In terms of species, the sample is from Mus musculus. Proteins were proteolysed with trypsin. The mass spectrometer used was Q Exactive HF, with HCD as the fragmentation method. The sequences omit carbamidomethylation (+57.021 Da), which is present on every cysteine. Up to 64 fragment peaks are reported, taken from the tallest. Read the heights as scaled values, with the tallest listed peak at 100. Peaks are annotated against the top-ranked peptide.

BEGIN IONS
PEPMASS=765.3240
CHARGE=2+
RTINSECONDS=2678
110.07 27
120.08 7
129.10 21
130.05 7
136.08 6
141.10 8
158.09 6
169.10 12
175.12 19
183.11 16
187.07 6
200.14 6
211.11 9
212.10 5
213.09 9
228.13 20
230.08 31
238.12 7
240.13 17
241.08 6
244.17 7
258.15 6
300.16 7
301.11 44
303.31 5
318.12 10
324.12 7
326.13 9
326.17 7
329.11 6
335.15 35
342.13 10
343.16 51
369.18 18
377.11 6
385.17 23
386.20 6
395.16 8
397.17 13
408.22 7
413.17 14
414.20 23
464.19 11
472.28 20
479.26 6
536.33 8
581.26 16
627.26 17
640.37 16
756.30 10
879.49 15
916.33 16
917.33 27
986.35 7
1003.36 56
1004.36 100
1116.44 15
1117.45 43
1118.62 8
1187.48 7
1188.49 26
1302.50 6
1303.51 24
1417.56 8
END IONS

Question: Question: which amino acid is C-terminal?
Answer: Arginine, symbol R.

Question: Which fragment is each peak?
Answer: imm Y (136.08) | y1-NH3 (158.09) | y1 (175.12) | a2 (200.14) | b2-NH3 (211.11) | b2 (228.13) | int(DAL) (300.16) | int(NDA) (301.11) | y2-NH3 (318.12) | b3-NH3 (326.13) | y2 (335.15) | b3 (343.16) | int(SCE) (377.11) | a4 (386.20) | b4-NH3 (397.17) | b4 (414.20) | y3 (464.19) | y4 (627.26) | y5 (756.30) | y6 (916.33) | y7 (1003.36) | y8 (1116.44) | y9 (1187.48) | y10 (1302.50)

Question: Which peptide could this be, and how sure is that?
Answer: INDALSCEYECR
ID confidence: near certain, 99%

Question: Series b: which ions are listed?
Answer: b2, b3 and b4.

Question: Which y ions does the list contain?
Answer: y1, y2, y3, y4, y5, y6, y7, y8, y9 and y10.

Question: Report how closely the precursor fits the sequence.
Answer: Using the theoretical m/z of 765.3216, one obtains an error of +3.1 ppm.

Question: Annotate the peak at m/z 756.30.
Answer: m/z 756.30 represents y5, namely the last 5 residues (EYECR), charge 1+.